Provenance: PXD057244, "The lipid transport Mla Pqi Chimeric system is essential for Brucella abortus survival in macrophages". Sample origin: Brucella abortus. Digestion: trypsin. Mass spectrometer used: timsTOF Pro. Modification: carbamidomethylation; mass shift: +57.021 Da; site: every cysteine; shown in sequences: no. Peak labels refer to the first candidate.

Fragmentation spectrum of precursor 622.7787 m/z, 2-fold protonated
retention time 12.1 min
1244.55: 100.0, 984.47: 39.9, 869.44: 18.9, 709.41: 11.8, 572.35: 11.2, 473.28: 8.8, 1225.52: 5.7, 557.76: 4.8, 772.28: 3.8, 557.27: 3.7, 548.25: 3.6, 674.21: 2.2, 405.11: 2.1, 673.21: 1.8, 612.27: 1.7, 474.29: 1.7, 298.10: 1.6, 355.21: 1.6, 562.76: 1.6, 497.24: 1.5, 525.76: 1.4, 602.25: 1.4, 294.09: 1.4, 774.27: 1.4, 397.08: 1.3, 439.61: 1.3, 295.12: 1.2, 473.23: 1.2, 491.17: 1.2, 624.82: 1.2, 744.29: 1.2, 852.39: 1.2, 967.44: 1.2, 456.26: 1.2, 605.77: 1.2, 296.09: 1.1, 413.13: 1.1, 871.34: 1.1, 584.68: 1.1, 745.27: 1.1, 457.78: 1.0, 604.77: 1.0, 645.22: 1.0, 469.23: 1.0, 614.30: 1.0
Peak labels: [(298.10, "int(CH)"), (355.21, "y6^2+"), (405.11, "int(EN(deam)C)"), (413.13, "int(N(deam)CH)"), (456.26, "y4-17"), (473.28, "y4"), (548.25, "y9-18^2+"), (557.27, "y9^2+"), (572.35, "y5"), (673.21, "b5"), (709.41, "y6"), (772.28, "b6"), (869.44, "y7"), (871.34, "b7"), (967.44, "y8-17"), (984.47, "y8"), (1244.55, "prec")]
Rank 1: MEN(deam)CHVVAQR
Confidence: 99%
Competing matches: n/a
Mods: deamidation on N3
Theoretical neutral mass: 1243.5438 Da
Bond coverage: 7 of 9
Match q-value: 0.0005
Observed mass: 1243.543 Da